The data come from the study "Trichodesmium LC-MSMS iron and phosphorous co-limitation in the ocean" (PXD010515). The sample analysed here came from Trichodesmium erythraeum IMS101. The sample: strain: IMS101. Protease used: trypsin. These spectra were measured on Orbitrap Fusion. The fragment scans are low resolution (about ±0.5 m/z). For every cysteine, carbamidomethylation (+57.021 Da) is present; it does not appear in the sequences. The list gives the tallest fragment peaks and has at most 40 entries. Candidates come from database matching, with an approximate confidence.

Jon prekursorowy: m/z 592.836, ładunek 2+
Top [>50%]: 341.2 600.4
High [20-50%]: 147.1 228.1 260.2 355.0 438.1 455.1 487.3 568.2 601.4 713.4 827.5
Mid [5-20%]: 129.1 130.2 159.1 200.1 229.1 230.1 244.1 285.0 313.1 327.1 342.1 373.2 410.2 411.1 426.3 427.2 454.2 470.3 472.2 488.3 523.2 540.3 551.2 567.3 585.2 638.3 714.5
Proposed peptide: AGDNNILNLLK
Assignment confidence: confident
Runners-up: none in contention
Calculated monoisotopic mass: 1183.6561 Da; Protein match: Porphobilinogen deaminase (hemC, Q10VY0); Neutral mass: 1183.657 Da; Order taken from the database: A1-G2
Assignments: 129.1 b2, 147.1 y1, 244.1 b3, 260.2 y2, 341.2 b4-NH3, 373.2 y3, 454.2 b5-H2O, 455.1 b5-NH3, 470.3 y4-NH3, 472.2 b5, 487.3 y4, 488.3 y4 13C, 567.3 b6-H2O, 568.2 b6-NH3, 585.2 b6, 600.4 y5, 601.4 y5 13C, 713.4 y6, 714.5 y6 13C, 827.5 y7